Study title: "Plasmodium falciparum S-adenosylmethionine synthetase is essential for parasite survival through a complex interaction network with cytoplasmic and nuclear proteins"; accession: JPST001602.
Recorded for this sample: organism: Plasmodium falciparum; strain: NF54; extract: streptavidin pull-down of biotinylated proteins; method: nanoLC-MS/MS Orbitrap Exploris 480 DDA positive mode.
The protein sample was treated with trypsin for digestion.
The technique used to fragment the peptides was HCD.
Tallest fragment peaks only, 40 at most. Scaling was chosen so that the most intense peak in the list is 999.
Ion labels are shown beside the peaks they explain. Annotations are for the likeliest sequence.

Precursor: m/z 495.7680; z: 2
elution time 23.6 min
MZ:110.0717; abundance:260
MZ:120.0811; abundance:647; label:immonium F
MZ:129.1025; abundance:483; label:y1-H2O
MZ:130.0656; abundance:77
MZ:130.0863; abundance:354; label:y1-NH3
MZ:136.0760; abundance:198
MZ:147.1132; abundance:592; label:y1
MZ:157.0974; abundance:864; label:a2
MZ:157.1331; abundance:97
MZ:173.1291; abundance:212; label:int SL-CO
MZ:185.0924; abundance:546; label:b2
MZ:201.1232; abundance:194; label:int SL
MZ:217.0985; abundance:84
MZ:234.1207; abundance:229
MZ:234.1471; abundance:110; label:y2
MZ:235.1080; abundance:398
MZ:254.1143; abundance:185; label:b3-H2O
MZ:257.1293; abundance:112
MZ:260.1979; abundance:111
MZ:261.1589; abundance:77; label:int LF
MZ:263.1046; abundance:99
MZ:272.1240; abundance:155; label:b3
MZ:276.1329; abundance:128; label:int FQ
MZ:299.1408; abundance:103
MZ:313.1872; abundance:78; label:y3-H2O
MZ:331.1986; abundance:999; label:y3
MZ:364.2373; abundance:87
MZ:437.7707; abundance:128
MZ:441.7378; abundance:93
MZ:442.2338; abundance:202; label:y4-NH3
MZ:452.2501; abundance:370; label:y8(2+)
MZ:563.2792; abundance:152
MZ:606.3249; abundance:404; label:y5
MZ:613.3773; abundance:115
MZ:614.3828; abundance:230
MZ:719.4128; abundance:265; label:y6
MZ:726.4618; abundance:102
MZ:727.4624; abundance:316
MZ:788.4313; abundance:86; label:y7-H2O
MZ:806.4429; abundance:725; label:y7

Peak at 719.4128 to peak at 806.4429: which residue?
The gap equals 87.0301 and corresponds to serine (S), which has a residue mass of 87.0320.

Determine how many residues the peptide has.
9 residues long.

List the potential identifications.
SPSLFQPSK
Probability correct: 99%

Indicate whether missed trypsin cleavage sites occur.
No missed sites.